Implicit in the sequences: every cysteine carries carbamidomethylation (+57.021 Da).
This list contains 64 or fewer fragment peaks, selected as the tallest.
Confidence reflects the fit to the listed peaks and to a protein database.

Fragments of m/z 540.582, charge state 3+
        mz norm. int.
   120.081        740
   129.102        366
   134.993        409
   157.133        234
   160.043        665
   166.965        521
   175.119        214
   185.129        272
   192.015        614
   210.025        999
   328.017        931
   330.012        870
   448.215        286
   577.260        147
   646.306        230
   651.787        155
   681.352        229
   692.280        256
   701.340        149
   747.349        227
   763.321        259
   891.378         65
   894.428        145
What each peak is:
- 175.119: y1+
- 448.215: y4+
- 577.260: y5+
- 692.280: y6+
- 763.321: y7+
- 891.378: y9+
- 185.129: b2+
- 157.133: a2+
Best hit: LAAAAMAEGAADESGER (0.90)
PTMs: none
Elemental formula: C64H106N20O27S
Monoisotopic mass: 1618.7257 Da
Matched intensity: 19%
Bond coverage: 7 of 16
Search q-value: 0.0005
Protein match: 3-hydroxyacyl-CoA dehydrogenase type-2 (fadBA, Q88KS5)
Location: 124-140
Observed mass: 1618.724 Da
Residues whose order the peaks leave open: L1-A2, A3-E8, G9-A10, S14-E16

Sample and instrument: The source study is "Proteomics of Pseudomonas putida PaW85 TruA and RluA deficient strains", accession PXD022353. Sample source (organism): Pseudomonas putida KT2440. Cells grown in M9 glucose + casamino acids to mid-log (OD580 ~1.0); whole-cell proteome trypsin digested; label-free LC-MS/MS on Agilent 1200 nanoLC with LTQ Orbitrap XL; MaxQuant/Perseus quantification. The sample: strain: PaW85 (KT2440 isogenic); material: whole cells; genotype: wild type; medium: M9 glucose + casamino acids; time: mid-log phase. The proteins underwent trypsin digestion. Acquisition was done on LTQ Orbitrap XL.